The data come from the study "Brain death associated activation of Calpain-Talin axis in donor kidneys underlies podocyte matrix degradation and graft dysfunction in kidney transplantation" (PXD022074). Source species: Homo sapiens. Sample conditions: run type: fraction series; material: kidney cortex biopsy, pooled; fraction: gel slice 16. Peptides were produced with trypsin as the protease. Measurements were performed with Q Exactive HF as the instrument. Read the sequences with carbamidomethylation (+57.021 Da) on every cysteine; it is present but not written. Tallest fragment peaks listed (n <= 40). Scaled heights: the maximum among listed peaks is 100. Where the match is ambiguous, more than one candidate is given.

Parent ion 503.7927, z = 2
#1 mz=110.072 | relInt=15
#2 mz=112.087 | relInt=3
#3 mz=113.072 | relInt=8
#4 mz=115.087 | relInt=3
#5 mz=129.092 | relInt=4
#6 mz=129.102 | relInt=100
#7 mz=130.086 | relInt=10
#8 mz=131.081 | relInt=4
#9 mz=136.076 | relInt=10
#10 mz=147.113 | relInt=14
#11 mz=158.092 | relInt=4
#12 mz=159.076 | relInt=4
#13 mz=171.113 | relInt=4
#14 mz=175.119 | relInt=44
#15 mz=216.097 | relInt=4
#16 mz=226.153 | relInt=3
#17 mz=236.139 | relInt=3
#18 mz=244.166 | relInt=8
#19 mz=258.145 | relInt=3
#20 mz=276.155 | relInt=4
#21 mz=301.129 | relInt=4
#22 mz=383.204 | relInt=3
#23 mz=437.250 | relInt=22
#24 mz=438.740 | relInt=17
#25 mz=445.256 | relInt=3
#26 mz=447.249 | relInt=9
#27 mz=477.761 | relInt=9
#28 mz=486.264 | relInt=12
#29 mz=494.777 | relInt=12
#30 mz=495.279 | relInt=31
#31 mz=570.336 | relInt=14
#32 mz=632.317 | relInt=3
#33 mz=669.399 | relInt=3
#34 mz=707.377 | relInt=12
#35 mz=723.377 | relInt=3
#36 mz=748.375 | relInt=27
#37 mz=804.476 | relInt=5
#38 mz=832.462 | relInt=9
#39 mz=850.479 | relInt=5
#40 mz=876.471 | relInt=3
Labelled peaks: imm. R-NH3 112.09, imm. Y 136.08, y(1)-NH3 158.09, y(1) 175.12, y(6)(2+) 383.20, y(3) 437.25, y(7)-NH3(2+) 438.74, y(7)(2+) 447.25, parent-NH3(2+) 495.28, b(5) 570.34, b(6) 669.40, y(6)-NH3 748.38, a(7) 804.48, b(7) 832.46, y(7)-NH3 876.47
Top hit: LKGRDVYR 98%
Mods: none | Molecular formula: C44H75N15O12 | Calculated mass: 1005.5720 Da | Cleavages seen: 5 of 7 | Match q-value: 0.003 | Protein's organism: Homo sapiens